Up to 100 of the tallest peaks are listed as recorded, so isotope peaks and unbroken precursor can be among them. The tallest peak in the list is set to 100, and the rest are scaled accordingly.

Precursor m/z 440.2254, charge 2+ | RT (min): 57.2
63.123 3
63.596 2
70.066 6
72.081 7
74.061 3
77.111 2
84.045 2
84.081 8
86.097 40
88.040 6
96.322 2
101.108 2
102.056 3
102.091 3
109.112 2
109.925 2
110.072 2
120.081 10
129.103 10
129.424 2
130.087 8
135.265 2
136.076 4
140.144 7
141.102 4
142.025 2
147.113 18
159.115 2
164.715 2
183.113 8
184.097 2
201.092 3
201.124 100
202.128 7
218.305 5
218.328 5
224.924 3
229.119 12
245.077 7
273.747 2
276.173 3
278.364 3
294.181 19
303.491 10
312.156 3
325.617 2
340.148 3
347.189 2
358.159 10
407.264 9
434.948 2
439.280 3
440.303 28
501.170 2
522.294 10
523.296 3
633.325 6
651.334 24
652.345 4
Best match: DLEDLFK, 99%
Modified residues: none; Error: -2.6 ppm; Intensity explained: 69%; From protein: Syndapin, isoform C (Synd, A0A0B4KH28); Location: 131-137; Species: Drosophila melanogaster; Order taken from the database: D1-L2
Fragment matches: 84.045: imm. E-H2O, 84.081: imm. K-NH3, 86.097: imm. L/I, 88.040: a1, 101.108: imm. K, 102.056: imm. E, 120.081: imm. F, 129.103: y1-H2O, 130.087: y1-NH3, 147.113: y1, 201.124: a2, 202.128: a2 13C, 229.119: b2, 245.077: ED internal, 276.173: y2-H2O, 294.181: y2, 340.148: b3-H2O, 358.159: b3, 407.264: y3, 522.294: y4, 523.296: y4 13C, 633.325: y5-H2O, 651.334: y5

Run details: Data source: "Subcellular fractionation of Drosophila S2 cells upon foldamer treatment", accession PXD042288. The sample derives from Drosophila melanogaster. Conditions of this sample: material: cultured cells; medium: Schneider's Drosophila medium; time: 48 h. Protein cleavage by trypsin. Fragmentation was carried out by HCD, with Q Exactive HF as the instrument.